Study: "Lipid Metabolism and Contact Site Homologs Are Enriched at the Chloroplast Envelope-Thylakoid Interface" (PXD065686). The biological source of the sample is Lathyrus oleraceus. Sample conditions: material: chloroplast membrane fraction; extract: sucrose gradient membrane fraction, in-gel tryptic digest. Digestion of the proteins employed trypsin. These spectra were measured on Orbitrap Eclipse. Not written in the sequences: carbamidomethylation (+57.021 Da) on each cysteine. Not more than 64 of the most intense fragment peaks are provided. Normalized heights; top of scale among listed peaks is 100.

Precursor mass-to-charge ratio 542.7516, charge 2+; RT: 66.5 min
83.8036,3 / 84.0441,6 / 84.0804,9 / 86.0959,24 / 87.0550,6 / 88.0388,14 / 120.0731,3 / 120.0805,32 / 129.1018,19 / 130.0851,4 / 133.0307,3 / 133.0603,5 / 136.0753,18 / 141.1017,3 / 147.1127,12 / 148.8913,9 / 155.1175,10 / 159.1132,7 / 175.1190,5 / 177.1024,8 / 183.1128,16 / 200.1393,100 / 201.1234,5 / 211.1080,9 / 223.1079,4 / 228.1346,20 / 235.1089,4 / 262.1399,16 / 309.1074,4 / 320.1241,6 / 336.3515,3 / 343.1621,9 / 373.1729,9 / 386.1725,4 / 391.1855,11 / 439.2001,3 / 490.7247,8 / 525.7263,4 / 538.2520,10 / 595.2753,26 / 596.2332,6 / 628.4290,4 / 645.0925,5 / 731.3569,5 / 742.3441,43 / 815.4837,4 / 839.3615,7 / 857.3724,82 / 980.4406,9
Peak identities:
147.1127 → y(1) +K
262.1399 → y(2) +D
391.1855 → y(3) +E
538.2520 → y(4) +F
595.2753 → y(5) +G
742.3441 → y(6) +F
857.3724 → y(7) +D
228.1346 → b(2) +NL
343.1621 → b(3) +D
129.1018 → y(1)-H2O
130.0851 → y(1)-NH3
373.1729 → y(3)-H2O
839.3615 → y(7)-H2O
211.1080 → b(2)-NH3
87.0550 → a(1)
200.1393 → a(2)
320.1241 → internal DFG
84.0441 → imm E-H2O
84.0804 → imm K-NH3
86.0959 → imm L/I
88.0388 → imm D
120.0805 → imm F
Call: NLDFGFEDK (confidence 0.99)
Modifications: none
Molecular formula: C49H69N11O17
Mass error: +1.3 ppm
Explained intensity: 75%
From protein: ABC transporter F member 5 (KIW84_052087, A0A9D5AEN5)
Observed mass: 1083.489 Da